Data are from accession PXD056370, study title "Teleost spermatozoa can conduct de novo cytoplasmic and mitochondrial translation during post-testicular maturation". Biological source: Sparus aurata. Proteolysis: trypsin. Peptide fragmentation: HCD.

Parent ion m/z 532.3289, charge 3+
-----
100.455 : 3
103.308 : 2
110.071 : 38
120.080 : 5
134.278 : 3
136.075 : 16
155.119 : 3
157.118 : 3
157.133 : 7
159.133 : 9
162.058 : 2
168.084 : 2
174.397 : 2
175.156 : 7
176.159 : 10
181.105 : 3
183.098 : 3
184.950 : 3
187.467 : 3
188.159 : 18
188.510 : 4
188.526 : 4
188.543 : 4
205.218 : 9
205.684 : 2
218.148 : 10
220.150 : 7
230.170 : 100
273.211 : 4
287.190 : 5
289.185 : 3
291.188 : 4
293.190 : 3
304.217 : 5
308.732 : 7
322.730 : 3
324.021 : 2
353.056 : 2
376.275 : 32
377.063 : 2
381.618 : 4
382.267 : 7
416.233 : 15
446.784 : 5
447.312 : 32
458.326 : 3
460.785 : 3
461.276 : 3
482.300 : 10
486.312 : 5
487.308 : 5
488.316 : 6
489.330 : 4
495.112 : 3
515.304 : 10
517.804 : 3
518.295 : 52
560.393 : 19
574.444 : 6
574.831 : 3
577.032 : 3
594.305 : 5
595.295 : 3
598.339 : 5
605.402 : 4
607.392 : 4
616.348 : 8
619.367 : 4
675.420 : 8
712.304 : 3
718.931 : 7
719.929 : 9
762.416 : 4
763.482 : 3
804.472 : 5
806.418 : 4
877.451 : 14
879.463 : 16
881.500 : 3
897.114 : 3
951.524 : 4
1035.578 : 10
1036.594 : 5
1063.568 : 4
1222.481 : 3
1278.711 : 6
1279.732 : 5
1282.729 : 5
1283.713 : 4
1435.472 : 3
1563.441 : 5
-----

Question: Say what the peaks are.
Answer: {"230.170": "tag ion", "518.295": "b5++", "447.312": "y2+", "376.275": "y1+", "560.393": "y3+", "1035.578": "b5+", "675.420": "y4+", "287.190": "b1+", "120.080": "imm. F", "1036.594": "b5+ 13C", "804.472": "y5+", "951.524": "y6+", "574.831": "b6++", "460.785": "b4++", "322.730": "b2++"}

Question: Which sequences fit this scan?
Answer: (tmt)-GK(tmt)FEDLAK(tmt) 0.99

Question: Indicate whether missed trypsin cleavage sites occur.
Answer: Yes, 1; the enzyme did not cut after K2.

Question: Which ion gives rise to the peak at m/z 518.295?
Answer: The ion b5++ accounts for m/z 518.295: the first 5 residues (GKFED), charge 2+.

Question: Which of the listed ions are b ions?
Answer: b1, b2, b4, b5 and b6.

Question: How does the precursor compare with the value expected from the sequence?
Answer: The computed m/z is 532.3306; the error is therefore -3.1 ppm.